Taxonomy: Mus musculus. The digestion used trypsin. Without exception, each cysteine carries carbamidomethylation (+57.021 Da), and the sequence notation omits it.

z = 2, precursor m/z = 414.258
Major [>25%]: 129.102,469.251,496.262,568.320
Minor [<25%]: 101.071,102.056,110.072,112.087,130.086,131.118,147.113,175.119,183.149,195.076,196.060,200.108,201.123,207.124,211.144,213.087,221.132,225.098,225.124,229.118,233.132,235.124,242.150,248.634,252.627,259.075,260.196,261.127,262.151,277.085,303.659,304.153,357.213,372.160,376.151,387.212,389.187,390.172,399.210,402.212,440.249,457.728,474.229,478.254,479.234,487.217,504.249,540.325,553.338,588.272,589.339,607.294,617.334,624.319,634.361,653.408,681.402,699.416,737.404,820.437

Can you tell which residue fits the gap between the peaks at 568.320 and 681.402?
The peaks are 113.082 apart, matching leucine or isoleucine (L/I) with residue mass 113.084.

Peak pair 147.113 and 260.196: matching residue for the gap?
It works out to 113.083, which fits leucine or isoleucine (L/I) (residue mass 113.084).

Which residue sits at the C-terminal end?
K (lysine).

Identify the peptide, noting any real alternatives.
RSPQVLK
Posterior probability: 90%
Next best: none in contention

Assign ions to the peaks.
| m/z | ion |
|---|---|
| 101.071 | Q immonium |
| 112.087 | R-NH3 immonium |
| 129.102 | y1-H2O+ |
| 130.086 | y1-NH3+ |
| 147.113 | y1+ |
| 260.196 | y2+ |
| 469.251 | b4+ |
| 540.325 | a5+ |
| 568.320 | b5+ |
| 653.408 | a6+ |
| 681.402 | b6+ |
Probable second peptide in the scan: KVEM(+15.99)LQPHSR (3+), giving y1+ 175.119, y2+ 262.151, b3+ 357.213, y3+ 399.210, y4+ 496.262, b4+ 504.249, b5+ 617.334, y5+ 624.319, y6+ 737.404